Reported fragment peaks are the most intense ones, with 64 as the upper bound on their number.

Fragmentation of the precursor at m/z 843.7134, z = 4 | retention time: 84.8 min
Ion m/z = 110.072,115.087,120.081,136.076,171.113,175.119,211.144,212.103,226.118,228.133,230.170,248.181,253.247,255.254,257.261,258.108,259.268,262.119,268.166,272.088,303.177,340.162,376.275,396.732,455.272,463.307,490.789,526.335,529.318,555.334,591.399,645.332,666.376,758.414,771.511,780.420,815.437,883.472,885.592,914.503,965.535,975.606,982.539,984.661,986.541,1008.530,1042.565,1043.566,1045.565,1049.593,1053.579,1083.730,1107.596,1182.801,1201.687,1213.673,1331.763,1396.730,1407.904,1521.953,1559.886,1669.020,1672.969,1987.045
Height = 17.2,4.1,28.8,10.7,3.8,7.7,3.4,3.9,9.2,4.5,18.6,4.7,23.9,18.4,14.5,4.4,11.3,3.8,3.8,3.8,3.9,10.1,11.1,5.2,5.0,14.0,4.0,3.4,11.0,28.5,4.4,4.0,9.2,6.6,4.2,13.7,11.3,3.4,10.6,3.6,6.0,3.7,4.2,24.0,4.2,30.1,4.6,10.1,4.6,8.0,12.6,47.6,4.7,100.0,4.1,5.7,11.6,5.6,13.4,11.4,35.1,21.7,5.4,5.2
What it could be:
  (+229.16)-LHSGSVVASAEELPLGIVTSAFDGTQISK(+229.16) (weak)
  (+229.16)-M(+15.99)ASSIRPSLSSFNK(+229.16)LPSFSSRNLSQR (very weak)
Different peptides fit this precursor.
Measured neutral mass: 3370.824 Da
Assigned peaks under the best match: 120.081 -> Imm-F, 230.170 -> tag ion, 110.072 -> Imm-H, 463.307 -> y2, 376.275 -> y1, 1049.593 -> b9-18, 1396.730 -> b12, 396.732 -> b6-18(2+), 455.272 -> b7(2+), 1107.596 -> y8-17, 490.789 -> b8(2+)

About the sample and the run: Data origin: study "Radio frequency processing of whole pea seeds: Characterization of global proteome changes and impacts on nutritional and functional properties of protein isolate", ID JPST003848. Sample: Lathyrus oleraceus subsp. oleraceus. Recorded for this sample: material: seed protein isolate. The protease here was trypsin. Acquisition was done on Q Exactive.